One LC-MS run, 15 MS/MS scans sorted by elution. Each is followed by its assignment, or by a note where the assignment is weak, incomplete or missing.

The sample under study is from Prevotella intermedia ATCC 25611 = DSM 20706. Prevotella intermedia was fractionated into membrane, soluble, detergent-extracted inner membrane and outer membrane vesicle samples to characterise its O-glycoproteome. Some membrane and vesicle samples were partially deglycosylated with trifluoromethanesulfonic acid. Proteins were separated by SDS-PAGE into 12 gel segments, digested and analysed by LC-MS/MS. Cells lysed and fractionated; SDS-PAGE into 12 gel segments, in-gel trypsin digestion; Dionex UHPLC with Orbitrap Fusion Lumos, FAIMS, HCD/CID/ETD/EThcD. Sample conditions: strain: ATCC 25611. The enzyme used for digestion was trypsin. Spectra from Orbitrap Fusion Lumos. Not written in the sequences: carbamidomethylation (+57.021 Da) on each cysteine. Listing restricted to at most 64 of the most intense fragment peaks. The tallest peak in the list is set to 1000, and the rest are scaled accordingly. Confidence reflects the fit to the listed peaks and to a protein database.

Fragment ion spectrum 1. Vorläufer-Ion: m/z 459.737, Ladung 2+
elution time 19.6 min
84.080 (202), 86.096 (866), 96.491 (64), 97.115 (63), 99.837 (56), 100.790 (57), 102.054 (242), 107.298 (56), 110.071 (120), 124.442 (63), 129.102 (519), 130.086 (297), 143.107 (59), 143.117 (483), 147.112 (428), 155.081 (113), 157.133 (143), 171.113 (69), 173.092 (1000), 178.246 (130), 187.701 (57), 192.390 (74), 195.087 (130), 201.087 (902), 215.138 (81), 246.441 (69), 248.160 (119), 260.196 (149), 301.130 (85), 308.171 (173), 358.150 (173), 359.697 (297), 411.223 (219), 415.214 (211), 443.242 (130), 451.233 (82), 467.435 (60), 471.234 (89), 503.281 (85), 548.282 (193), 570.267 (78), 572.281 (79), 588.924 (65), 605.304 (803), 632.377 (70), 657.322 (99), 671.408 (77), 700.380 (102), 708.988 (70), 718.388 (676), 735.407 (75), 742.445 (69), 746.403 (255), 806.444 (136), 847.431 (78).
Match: AEIGHYTK
Estimated confidence: 0.99
Molecular formula: C41H63N11O13
Bonds covered: 7 of 7
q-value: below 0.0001
Precursor neutral mass: 917.459 Da
Ions assigned:
- y1 +K, 147.11
- y2 +T, 248.16
- y3 +Y, 411.22
- y4 +H, 548.28
- y5 +G, 605.30
- y6 +I, 718.39
- y6(2+), 359.70
- y7 +E, 847.43
- b2 +AE, 201.09
- y1-H2O, 129.10
- y1-NH3, 130.09
- y6-H2O, 700.38
- y7-H2O(2+), 415.21
- a2, 173.09
- int IG-CO, 143.12
- int IG, 171.11
- int GH, 195.09
- int HY, 301.13
- int IGH, 308.17
- int GHY, 358.15
- int IGHY, 471.23
- Imm-K-NH3, 84.08
- Imm-L/I, 86.10
- Imm-E, 102.05
- Imm-H, 110.07

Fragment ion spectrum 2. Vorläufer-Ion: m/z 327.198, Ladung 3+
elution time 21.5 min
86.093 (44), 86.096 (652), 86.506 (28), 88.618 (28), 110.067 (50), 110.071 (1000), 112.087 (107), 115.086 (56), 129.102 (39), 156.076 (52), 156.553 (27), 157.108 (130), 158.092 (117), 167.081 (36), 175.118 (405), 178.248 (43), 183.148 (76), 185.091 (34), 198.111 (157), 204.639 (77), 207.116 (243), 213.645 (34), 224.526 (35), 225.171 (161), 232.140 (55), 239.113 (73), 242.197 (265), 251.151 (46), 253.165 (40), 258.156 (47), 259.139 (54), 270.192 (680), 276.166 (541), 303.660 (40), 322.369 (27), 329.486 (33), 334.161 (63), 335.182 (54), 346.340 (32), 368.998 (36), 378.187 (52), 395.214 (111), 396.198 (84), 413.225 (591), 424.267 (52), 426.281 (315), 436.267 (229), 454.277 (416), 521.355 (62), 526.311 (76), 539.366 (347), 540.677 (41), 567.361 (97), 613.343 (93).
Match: RIPSLHTR
Estimated confidence: 0.99
Molecular formula: C42H74N16O11
Bonds covered: 6 of 7
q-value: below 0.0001
Precursor neutral mass: 978.572 Da
Ions assigned:
- y1 +R, 175.12
- y2 +T, 276.17
- y3 +H, 413.23
- y3(2+), 207.12
- y4 +L, 526.31
- y5 +S, 613.34
- b2 +RI, 270.19
- b4 +PS, 454.28
- b5 +L, 567.36
- y1-H2O, 157.11
- y1-NH3, 158.09
- y2-H2O, 258.16
- y2-NH3, 259.14
- y3-H2O, 395.21
- y3-NH3, 396.20
- y3-H2O(2+), 198.11
- b2-NH3, 253.17
- b4-H2O, 436.27
- a2, 242.20
- a4, 426.28
- a5, 539.37
- int PS-H2O, 167.08
- int PS, 185.09
- int HT, 239.11
- int LH, 251.15
- Imm-L/I, 86.10
- Imm-H, 110.07
- Imm-R-NH3, 112.09

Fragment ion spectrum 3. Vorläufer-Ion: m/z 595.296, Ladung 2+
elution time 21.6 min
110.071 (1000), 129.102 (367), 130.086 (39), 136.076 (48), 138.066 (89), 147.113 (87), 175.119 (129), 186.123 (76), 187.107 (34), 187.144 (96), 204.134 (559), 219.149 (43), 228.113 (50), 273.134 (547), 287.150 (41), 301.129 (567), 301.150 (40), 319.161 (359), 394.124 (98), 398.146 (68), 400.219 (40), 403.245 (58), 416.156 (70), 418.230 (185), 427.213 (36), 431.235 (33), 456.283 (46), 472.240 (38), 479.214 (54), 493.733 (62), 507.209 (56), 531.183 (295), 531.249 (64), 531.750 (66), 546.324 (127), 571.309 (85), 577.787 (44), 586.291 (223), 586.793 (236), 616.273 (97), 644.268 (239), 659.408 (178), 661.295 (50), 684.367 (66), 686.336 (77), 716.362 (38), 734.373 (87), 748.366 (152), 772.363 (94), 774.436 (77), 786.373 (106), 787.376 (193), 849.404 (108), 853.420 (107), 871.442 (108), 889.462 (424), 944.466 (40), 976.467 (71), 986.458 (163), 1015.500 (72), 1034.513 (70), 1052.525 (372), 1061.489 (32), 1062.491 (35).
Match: HYDDIKVDGK
Estimated confidence: 0.99
Molecular formula: C52H80N14O18
Bonds covered: 9 of 9
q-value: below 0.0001
Precursor neutral mass: 1188.577 Da
Ions assigned:
- y1 +K, 147.11
- y2 +G, 204.13
- y3 +D, 319.16
- y4 +V, 418.23
- y5 +K, 546.32
- y6 +I, 659.41
- y7 +D, 774.44
- y8 +D, 889.46
- y9 +Y, 1052.53
- b2 +HY, 301.13
- b3 +D, 416.16
- b4 +D, 531.18
- b5 +I, 644.27
- b6 +K, 772.36
- b8 +VD, 986.46
- b8(2+), 493.73
- y1-H2O, 129.10
- y1-NH3, 130.09
- y2-H2O, 186.12
- y2-NH3, 187.11
- y3-H2O, 301.15
- y4-H2O, 400.22
- y9-H2O, 1034.51
- b3-H2O, 398.15
- b7-H2O, 853.42
- b7-H2O(2+), 427.21
- a2, 273.13
- a5, 616.27
- prec-H2O(2+), 586.29
- int YDD, 394.12
- int DIKV, 456.28
- int DDIK, 472.24
- int YDDI, 507.21
- Imm-H, 110.07
- Imm-Y, 136.08
- prec-H2O(2+) M+1, 586.79

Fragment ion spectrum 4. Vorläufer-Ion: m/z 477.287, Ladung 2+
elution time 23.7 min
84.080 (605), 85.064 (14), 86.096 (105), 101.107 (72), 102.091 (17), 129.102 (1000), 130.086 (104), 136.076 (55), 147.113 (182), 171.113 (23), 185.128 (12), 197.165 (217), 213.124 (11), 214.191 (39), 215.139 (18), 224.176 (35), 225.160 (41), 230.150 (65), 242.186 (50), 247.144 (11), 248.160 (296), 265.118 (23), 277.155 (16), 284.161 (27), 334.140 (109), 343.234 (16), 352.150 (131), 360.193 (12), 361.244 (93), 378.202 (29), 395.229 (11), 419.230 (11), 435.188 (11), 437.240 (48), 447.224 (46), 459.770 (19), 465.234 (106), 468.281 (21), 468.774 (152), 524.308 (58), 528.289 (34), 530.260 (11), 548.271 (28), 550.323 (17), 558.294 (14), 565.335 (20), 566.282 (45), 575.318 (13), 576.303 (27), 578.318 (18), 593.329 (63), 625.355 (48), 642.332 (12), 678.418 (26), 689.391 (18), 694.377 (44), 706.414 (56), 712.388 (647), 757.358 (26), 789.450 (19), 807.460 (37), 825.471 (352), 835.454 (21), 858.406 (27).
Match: KISTYITK
Estimated confidence: 0.99
Molecular formula: C44H76N10O13
Bonds covered: 7 of 7
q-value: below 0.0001
Precursor neutral mass: 952.559 Da
Ions assigned:
- y1 +K, 147.11
- y2 +T, 248.16
- y3 +I, 361.24
- y4 +Y, 524.31
- y5 +T, 625.36
- y6 +S, 712.39
- y7 +I, 825.47
- b2 +KI, 242.19
- b5 +STY, 593.33
- b6 +I, 706.41
- b7 +T, 807.46
- y1-H2O, 129.10
- y1-NH3, 130.09
- y2-H2O, 230.15
- y3-H2O, 343.23
- y6-H2O, 694.38
- b2-H2O, 224.18
- b2-NH3, 225.16
- b5-H2O, 575.32
- b5-NH3, 576.30
- b6-NH3, 689.39
- b7-H2O, 789.45
- b7-H2O(2+), 395.23
- a1, 101.11
- a2, 214.19
- a5, 565.34
- a6, 678.42
- prec-H2O(2+), 468.28
- prec-NH3(2+), 468.77
- int IT, 215.14
- int TY, 265.12
- int YI, 277.16
- int STY-H2O, 334.14
- int STY, 352.15
- int TYI-H2O, 360.19
- int TYI, 378.20
- int ISTY, 465.23
- Imm-K-NH3, 84.08
- Imm-L/I, 86.10
- Imm-Y, 136.08

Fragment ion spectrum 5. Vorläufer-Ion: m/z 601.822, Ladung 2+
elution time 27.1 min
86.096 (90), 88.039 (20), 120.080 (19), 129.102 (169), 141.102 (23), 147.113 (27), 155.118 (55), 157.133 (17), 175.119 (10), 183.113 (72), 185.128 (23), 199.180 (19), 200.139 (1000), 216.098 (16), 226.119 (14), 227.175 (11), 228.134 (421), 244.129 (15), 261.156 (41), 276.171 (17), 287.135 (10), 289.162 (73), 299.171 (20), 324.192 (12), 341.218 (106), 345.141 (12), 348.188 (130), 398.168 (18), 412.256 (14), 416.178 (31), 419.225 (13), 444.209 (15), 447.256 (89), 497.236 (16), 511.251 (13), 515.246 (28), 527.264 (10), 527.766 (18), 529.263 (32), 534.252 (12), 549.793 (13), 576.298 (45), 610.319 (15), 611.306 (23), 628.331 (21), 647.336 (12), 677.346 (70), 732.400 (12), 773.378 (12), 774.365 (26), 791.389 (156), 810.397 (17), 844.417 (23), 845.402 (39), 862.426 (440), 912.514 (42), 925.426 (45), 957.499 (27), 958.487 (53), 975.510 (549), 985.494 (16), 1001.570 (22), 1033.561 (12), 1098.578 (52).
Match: NIIANTEVSNK
Estimated confidence: 0.99
Molecular formula: C50H87N15O19
Bonds covered: 9 of 10
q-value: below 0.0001
Precursor neutral mass: 1201.629 Da
Ions assigned:
- y1 +K, 147.11
- y2 +N, 261.16
- y3 +S, 348.19
- y4 +V, 447.26
- y5 +E, 576.30
- y6 +T, 677.35
- y7 +N, 791.39
- y8 +A, 862.43
- y9 +I, 975.51
- b2 +NI, 228.13
- b3 +I, 341.22
- b4 +A, 412.26
- y1-H2O, 129.10
- y2-NH3, 244.13
- y7-H2O, 773.38
- y7-NH3, 774.37
- y8-H2O, 844.42
- y8-NH3, 845.40
- y9-H2O, 957.50
- y9-NH3, 958.49
- b3-NH3, 324.19
- b6-NH3, 610.32
- a2, 200.14
- int IA-CO, 157.13
- int IA, 185.13
- int II-CO, 199.18
- int NT, 216.10
- int II, 227.18
- int ANT, 287.14
- int IAN, 299.17
- int NTE, 345.14
- int ANTE, 416.18
- int NTEV, 444.21
- Imm-L/I, 86.10
Likely co-fragmented peptide: FKDYLDNTGK, charge 2, m/z 600.80; its peaks: b2 276.17, y4 419.23, y5 534.25, y6 647.34, y7 810.40, y8 925.43

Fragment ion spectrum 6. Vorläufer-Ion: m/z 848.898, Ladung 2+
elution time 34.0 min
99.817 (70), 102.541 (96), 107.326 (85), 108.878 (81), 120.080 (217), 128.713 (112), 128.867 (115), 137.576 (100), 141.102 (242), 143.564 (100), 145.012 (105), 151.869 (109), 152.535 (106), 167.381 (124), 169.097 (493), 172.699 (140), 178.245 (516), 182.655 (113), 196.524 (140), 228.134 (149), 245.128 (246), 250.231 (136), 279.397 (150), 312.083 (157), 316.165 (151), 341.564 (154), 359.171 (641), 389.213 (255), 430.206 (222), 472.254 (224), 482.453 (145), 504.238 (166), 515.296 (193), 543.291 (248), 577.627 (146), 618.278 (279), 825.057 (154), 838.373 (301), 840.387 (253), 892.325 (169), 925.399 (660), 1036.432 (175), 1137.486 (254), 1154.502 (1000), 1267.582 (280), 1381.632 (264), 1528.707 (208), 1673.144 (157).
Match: APFNLTQSGYNDNGAK
Estimated confidence: 0.99
Molecular formula: C73H109N21O26
Bonds covered: 9 of 15
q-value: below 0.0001
Precursor neutral mass: 1695.781 Da
Ions assigned:
- y4, 389.21
- y5 +D, 504.24
- y6 +N, 618.28
- y8 +GY, 838.37
- y9 +S, 925.40
- y11 +TQ, 1154.50
- y12 +L, 1267.58
- y13 +N, 1381.63
- y14 +F, 1528.71
- b2 +AP, 169.10
- b3 +F, 316.17
- b4 +N, 430.21
- b5 +L, 543.29
- y10-NH3, 1036.43
- y11-NH3, 1137.49
- a2, 141.10
- a5, 515.30
- prec-NH3(2+), 840.39
- int NL, 228.13
- int PF, 245.13
- int PFN, 359.17
- int PFNL, 472.25
- Imm-F, 120.08

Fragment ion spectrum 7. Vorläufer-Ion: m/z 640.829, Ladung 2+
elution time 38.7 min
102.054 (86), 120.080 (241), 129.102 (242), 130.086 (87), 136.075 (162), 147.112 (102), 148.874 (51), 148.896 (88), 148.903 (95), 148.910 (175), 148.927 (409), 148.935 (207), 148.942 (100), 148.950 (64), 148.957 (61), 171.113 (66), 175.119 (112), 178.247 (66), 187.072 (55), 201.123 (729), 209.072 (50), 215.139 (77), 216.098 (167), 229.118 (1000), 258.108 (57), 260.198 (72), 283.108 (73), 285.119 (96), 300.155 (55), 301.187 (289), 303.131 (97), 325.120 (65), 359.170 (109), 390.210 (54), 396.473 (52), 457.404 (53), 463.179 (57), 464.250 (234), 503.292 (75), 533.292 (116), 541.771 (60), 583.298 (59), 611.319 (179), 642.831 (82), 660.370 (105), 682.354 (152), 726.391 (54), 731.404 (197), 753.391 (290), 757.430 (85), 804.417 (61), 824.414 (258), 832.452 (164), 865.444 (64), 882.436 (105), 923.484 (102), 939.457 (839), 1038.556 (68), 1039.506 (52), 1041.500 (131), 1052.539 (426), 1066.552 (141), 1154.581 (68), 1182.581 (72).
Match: VEIGEAAFYGPK
Estimated confidence: 0.99
Molecular formula: C60H89N13O18
Bonds covered: 9 of 11
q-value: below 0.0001
Protein's organism: Prevotella intermedia
Precursor neutral mass: 1279.643 Da
Ions assigned:
- y1 +K, 147.11
- y3 +GP, 301.19
- y4 +Y, 464.25
- y5 +F, 611.32
- y6 +A, 682.35
- y7 +A, 753.39
- y8 +E, 882.44
- y9 +G, 939.46
- y10 +I, 1052.54
- b2 +VE, 229.12
- y1-H2O, 129.10
- y1-NH3, 130.09
- a2, 201.12
- int IG, 171.11
- int GE, 187.07
- int GEA, 258.11
- int EIG, 300.16
- Imm-E, 102.05
- Imm-F, 120.08
- Imm-Y, 136.08

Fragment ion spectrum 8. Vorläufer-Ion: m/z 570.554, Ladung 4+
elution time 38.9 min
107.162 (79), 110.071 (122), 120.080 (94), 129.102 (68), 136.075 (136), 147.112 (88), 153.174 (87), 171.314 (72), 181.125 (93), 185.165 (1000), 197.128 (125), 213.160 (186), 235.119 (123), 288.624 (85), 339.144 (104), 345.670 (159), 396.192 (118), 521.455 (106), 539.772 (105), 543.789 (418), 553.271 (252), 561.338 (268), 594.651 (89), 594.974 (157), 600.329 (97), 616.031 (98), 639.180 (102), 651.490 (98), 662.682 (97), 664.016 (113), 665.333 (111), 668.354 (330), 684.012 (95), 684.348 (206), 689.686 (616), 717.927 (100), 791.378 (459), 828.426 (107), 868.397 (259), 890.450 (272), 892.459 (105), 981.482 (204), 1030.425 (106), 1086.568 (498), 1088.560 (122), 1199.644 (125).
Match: VIGDLAM(+15.99)NHIIPVVTHYQSR
Estimated confidence: 0.90
Molecular formula: C101H163N29O29S
Bonds covered: 7 of 19
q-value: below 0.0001
Precursor neutral mass: 2278.187 Da
Ions assigned:
- y4, 553.27
- y5(2+) +H, 345.67
- y6 +T, 791.38
- y6(2+), 396.19
- y7 +V, 890.45
- y9 +PV, 1086.57
- y9(2+), 543.79
- y10 +I, 1199.64
- y10(2+), 600.33
- y18(3+), 689.69
- b2 +VI, 213.16
- a2, 185.17
- int PV, 197.13
- Imm-H, 110.07
- Imm-Y, 136.08

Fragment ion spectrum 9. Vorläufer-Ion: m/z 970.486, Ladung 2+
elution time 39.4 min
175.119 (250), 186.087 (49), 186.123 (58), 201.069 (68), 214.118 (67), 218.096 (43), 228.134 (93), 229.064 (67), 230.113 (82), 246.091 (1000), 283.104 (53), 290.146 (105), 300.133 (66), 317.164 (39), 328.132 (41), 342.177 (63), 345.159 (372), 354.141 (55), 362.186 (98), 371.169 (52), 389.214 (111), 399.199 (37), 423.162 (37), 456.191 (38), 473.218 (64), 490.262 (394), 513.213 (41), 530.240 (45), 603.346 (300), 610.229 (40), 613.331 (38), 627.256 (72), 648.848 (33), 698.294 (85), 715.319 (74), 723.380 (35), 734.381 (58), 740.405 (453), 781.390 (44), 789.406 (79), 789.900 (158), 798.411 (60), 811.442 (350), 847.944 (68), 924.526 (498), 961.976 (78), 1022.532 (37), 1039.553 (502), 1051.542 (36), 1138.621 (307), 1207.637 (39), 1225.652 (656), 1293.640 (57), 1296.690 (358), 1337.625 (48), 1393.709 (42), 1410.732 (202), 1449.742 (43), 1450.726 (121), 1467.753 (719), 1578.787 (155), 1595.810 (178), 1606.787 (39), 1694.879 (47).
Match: MNVQGNASVDLAHLTVDR
Estimated confidence: 0.99
Molecular formula: C80H134N26O28S
Bonds covered: 16 of 17
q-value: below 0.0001
Precursor neutral mass: 1938.957 Da
Ions assigned:
- y1 +R, 175.12
- y2 +D, 290.15
- y3 +V, 389.21
- y4 +T, 490.26
- y5 +L, 603.35
- y6 +H, 740.41
- y7 +A, 811.44
- y8 +L, 924.53
- y9 +D, 1039.55
- y10 +V, 1138.62
- y11 +S, 1225.65
- y11(2+), 613.33
- y12 +A, 1296.69
- y12(2+), 648.85
- y13 +N, 1410.73
- y14 +G, 1467.75
- y14(2+), 734.38
- y15 +Q, 1595.81
- y15(2+), 798.41
- y16 +V, 1694.88
- y16(2+), 847.94
- b2 +MN, 246.09
- b3 +V, 345.16
- b4 +Q, 473.22
- b5 +G, 530.24
- b7 +NA, 715.32
- b13, 1337.63
- y6-NH3, 723.38
- y9-NH3, 1022.53
- y11-H2O, 1207.64
- y13-NH3, 1393.71
- y14-H2O, 1449.74
- y15-NH3, 1578.79
- y15-H2O(2+), 789.41
- y15-NH3(2+), 789.90
- b2-NH3, 229.06
- b3-NH3, 328.13
- b4-NH3, 456.19
- b5-NH3, 513.21
- b6-NH3, 627.26
- b7-NH3, 698.29
- a2, 218.10
- a3, 317.16
- prec-NH3(2+), 961.98
- int QG, 186.09
- int NV-CO, 186.12
- int NV, 214.12
- int VQ, 228.13
- int NVQ, 342.18
- int QGNA, 371.17
- int NVQG, 399.20

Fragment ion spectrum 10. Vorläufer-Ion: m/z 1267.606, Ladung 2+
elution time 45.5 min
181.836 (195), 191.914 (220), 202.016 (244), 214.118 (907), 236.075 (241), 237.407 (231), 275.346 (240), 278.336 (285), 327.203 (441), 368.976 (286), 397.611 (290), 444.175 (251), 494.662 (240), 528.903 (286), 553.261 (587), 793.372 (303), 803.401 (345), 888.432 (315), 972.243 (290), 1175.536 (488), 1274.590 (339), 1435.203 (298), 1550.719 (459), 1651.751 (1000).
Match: VNIEDAQITFEVDEQHIENYK
Estimated confidence: 0.90
Molecular formula: C111H168N28O40
Bonds covered: 8 of 20
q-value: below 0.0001
Protein's organism: Prevotella intermedia
Precursor neutral mass: 2533.197 Da
Ions assigned:
- y4, 553.26
- y6 +HI, 803.40
- y9 +DEQ, 1175.54
- y10 +V, 1274.59
- y12 +FE, 1550.72
- y13 +T, 1651.75
- b2 +VN, 214.12
- b3 +I, 327.20
- int EDAQ, 444.18

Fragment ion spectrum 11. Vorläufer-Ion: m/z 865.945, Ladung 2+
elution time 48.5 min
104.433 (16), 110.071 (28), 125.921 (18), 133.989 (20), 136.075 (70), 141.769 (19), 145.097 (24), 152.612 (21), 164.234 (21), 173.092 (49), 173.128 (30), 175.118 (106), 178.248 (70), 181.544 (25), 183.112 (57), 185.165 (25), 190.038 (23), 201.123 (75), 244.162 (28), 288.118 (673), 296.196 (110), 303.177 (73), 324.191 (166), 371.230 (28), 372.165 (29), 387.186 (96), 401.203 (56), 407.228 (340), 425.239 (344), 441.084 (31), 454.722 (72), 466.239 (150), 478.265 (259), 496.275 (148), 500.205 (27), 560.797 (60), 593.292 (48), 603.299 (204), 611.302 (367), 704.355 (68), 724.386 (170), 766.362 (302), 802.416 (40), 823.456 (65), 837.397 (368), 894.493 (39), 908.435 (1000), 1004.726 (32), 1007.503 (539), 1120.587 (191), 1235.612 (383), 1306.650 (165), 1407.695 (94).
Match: (-17.03)-QLVTADLVAAYHYQR
Estimated confidence: 0.99
Molecular formula: C79H119N21O23
Bonds covered: 12 of 14
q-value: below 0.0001
Precursor neutral mass: 1729.875 Da
Ions assigned:
- y1 +R, 175.12
- y2 +Q, 303.18
- y3 +Y, 466.24
- y4 +H, 603.30
- y5 +Y, 766.36
- y6 +A, 837.40
- y7 +A, 908.44
- y7(2+), 454.72
- y8 +V, 1007.50
- y9 +L, 1120.59
- y9(2+), 560.80
- y10 +D, 1235.61
- y11 +A, 1306.65
- y12 +T, 1407.70
- y12(2+), 704.36
- b3 +(-17.03)-QLV, 324.19
- b4 +T, 425.24
- b5 +A, 496.28
- b6 +D, 611.30
- b7 +L, 724.39
- b8 +V, 823.46
- b9 +A, 894.49
- b4-H2O, 407.23
- b5-H2O, 478.27
- b6-H2O, 593.29
- a3, 296.20
- int TA-CO, 145.10
- int TA, 173.09
- int VT-CO, 173.13
- int VT-H2O, 183.11
- int VT, 201.12
- int TAD, 288.12
- int AYH, 372.17
- int VTAD, 387.19
- int TADL, 401.20
- Imm-H, 110.07
- Imm-Y, 136.08

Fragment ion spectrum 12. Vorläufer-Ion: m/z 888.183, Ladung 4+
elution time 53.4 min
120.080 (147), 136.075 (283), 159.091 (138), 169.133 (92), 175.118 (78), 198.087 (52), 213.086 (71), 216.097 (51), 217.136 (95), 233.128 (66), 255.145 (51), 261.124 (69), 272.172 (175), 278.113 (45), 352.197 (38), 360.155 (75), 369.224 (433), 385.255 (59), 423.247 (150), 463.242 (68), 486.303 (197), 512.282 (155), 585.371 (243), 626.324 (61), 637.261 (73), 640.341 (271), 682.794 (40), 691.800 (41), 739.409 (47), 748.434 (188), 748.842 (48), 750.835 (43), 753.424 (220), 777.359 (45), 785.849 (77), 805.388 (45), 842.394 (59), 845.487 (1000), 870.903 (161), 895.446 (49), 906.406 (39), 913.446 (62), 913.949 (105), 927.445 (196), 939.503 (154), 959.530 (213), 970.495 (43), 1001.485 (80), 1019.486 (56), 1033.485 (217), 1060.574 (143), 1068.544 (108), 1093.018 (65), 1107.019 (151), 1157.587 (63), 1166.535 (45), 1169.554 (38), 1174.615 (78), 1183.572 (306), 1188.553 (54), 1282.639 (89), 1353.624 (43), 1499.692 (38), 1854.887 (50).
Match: LM(+15.99)GMGIFCHELGHALGLPDFYNTNPYVTLPR
Estimated confidence: 0.80
Could also be: LMGM(+15.99)GIFCHELGHALGLPDFYNTNPYVTLPR (0.15)
Precursor neutral mass: 3548.703 Da
Ions assigned (best match):
- y1 +R, 175.12
- y2 +P, 272.17
- y3 +L, 385.26
- y4 +T, 486.30
- y5 +V, 585.37
- y6 +Y, 748.43
- y7 +P, 845.49
- y7(2+), 423.25
- y8 +N, 959.53
- y9 +T, 1060.57
- y10 +N, 1174.62
- b2 +LM(+15.99), 261.12
- b14(2+), 785.85
- b15(2+) +L, 842.39
- b16(2+) +G, 870.90
- b17(2+) +L, 927.45
- b19(2+) +PD, 1033.49
- b20(2+) +F, 1107.02
- b21(2+) +Y, 1188.55
- y2-NH3, 255.15
- y10-NH3, 1157.59
- int NT-H2O, 198.09
- int PD, 213.09
- int NT, 216.10
- int YN, 278.11
- int PDF, 360.16
- int PDFYN, 637.26
- Imm-F, 120.08
- Imm-Y, 136.08

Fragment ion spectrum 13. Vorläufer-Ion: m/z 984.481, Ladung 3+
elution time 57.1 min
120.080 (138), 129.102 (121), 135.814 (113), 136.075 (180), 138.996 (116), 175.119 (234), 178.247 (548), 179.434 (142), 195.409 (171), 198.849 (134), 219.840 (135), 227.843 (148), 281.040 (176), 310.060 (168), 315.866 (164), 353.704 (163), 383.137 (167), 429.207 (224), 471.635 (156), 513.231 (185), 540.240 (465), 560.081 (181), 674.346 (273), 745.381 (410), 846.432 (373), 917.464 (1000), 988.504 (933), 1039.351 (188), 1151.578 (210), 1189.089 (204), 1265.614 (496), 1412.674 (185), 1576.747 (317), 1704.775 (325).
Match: ESGANVLLTSFKEYFNYAATAQEIER
Estimated confidence: 0.90
Molecular formula: C132H199N33O44
Bonds covered: 10 of 25
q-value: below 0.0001
Precursor neutral mass: 2950.421 Da
Ions assigned:
- y1 +R, 175.12
- y5, 674.35
- y6 +A, 745.38
- y7 +T, 846.43
- y8 +A, 917.46
- y9 +A, 988.50
- y10 +Y, 1151.58
- y11 +N, 1265.61
- y12 +F, 1412.67
- y14 +EY, 1704.78
- y20-NH3(2+), 1189.09
- b6-H2O, 540.24
- Imm-F, 120.08
- Imm-Y, 136.08

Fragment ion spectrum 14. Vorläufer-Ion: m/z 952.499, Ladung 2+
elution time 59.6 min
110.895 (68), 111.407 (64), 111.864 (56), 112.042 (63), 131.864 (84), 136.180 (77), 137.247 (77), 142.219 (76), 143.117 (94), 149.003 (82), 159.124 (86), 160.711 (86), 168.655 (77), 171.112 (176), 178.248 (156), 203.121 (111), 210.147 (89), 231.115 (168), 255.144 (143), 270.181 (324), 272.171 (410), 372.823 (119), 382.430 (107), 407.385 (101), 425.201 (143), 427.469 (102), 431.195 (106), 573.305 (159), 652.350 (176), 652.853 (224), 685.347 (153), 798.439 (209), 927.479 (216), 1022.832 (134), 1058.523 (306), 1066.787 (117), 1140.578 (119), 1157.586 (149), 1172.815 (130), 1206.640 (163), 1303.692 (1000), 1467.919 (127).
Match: GIVMAEPPTELFIEMVK
Estimated confidence: 0.90
Molecular formula: C87H142N18O25S2
Bonds covered: 4 of 16
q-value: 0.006
Precursor neutral mass: 1902.983 Da
Ions assigned:
- y10, 1206.64
- y11 +P, 1303.69
- y11(2+), 652.35
- b2 +GI, 171.11
- b3 +V, 270.18
- a2, 143.12
- int EPPT, 425.20
- int VMAE, 431.20
- y11(2+) M+1, 652.85

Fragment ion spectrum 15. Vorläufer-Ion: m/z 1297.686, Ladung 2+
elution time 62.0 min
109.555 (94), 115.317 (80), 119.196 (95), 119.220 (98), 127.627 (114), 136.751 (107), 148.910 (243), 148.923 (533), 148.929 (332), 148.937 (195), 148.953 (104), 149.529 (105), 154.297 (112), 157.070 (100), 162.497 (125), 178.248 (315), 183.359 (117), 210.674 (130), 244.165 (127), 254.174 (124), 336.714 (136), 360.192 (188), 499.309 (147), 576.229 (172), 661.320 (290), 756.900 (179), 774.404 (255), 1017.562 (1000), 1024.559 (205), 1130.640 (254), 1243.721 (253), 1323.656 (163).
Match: IVM(+15.99)DGLTYDDVLLIPAYSEILPK
Estimated confidence: 0.60
Precursor neutral mass: 2593.357 Da
Ions assigned:
- y2 +PK, 244.17
- y9, 1017.56
- y10 +I, 1130.64
- y11 +L, 1243.72
- b3 +IVM(+15.99), 360.19
- int PAYSEI, 661.32